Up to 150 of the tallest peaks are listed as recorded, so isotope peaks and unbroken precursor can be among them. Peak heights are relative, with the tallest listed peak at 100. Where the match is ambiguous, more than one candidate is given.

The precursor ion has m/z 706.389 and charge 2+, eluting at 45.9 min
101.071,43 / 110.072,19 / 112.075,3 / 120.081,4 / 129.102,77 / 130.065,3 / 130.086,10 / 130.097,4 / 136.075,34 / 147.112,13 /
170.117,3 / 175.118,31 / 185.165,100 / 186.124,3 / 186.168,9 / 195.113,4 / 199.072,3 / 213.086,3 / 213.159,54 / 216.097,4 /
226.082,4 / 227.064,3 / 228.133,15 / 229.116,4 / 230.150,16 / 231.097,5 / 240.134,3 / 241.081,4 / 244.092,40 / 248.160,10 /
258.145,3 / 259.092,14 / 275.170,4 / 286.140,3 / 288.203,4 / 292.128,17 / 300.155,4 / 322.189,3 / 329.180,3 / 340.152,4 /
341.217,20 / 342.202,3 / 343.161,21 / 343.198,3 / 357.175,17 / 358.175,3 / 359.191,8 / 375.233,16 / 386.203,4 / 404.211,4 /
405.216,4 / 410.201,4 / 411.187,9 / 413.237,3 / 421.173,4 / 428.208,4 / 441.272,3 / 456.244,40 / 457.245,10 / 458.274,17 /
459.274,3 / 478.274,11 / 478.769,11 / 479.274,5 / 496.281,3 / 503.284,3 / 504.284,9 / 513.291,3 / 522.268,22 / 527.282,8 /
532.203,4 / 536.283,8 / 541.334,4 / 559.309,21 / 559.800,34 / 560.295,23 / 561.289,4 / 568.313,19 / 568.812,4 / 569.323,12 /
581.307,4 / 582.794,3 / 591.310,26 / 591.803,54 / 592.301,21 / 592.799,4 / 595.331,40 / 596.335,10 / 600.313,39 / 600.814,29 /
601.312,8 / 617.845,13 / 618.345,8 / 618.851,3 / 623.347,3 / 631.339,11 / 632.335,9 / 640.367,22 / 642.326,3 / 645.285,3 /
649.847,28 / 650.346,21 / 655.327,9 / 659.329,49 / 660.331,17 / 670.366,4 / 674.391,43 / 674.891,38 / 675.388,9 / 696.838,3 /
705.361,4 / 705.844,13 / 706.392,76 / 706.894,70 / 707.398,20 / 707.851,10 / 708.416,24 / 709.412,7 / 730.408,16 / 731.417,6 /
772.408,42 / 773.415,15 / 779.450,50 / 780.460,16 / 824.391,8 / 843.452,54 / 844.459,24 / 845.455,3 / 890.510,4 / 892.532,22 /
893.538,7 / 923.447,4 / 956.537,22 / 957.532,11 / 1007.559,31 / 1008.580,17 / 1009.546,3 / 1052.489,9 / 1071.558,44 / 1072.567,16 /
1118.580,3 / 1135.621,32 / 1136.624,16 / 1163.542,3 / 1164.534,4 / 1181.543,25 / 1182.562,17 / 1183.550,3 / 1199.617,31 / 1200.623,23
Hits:
* IVQDLALHM[+15.9949]SLR (high, 99%)
From protein: Replication factor C subunit 1 (RFC1, P35251); Residues: 975-986; Protein's organism: Homo sapiens
Assigned peaks: 101.071 -> immonium Q, 110.072 -> immonium H, 175.118 -> y1+, 185.165 -> a2+, 186.168 -> a2+ M+1, 213.159 -> b2+, 216.097 -> int. QD-CO, 228.133 -> int. VQ, 229.116 -> int. DL, 244.092 -> int. QD, 288.203 -> y2+, 300.155 -> int. DLA, 322.189 -> int. ALH, 341.217 -> b3+, 343.161 -> int. VQD, 357.175 -> int. QDL, 358.175 -> int. QDL M+1, 375.233 -> y3+, 413.237 -> int. DLAL, 456.244 -> b4+, 457.245 -> b4+ M+1, 458.274 -> y4-CH4SO+, 459.274 -> y4-CH4SO+ M+1, 478.769 -> y8++, 479.274 -> y8++ M+1, 504.284 -> y9-CH4SO++, 522.268 -> y4+, 527.282 -> y9-H2O++, 536.283 -> y9++, 568.313 -> y10-CH4SO++, 568.812 -> y10-CH4SO++ M+1, 591.310 -> y10-H2O++, 591.803 -> y10-NH3++, 592.301 -> y10-NH3++ M+1, 592.799 -> y10-NH3++ M+2, 595.331 -> y5-CH4SO+, 596.335 -> y5-CH4SO+ M+1, 600.313 -> y10++, 600.814 -> y10++ M+1, 601.312 -> y10++ M+2, 617.845 -> y11-CH4SO++, 618.345 -> y11-CH4SO++ M+1, 618.851 -> y11-CH4SO++ M+2, 623.347 -> b6-NH3+, 640.367 -> b6+, 649.847 -> y11++, 650.346 -> y11++ M+1, 659.329 -> y5+, 660.331 -> y5+ M+1, 674.391 -> precursor-CH4SO++, 674.891 -> precursor-CH4SO++ M+1, 675.388 -> precursor-CH4SO++ M+2, 706.392 -> precursor++, 706.894 -> precursor++ M+1, 707.398 -> precursor++ M+2, 708.416 -> y6-CH4SO+, 772.408 -> y6+, 773.415 -> y6+ M+1, 779.450 -> y7-CH4SO+, 780.460 -> y7-CH4SO+ M+1, 843.452 -> y7+, 844.459 -> y7+ M+1, 845.455 -> y7+ M+2, 890.510 -> b8+, 892.532 -> y8-CH4SO+, 893.538 -> y8-CH4SO+ M+1, 956.537 -> y8+, 957.532 -> y8+ M+1, 1007.559 -> y9-CH4SO+, 1071.558 -> y9+, 1072.567 -> y9+ M+1, 1135.621 -> y10-CH4SO+, 1136.624 -> y10-CH4SO+ M+1, 1199.617 -> y10+, 1200.623 -> y10+ M+1

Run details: The biological source of the sample is Homo sapiens. Experimental condition: method: label-free. Digest: trypsin. Fragmented by HCD.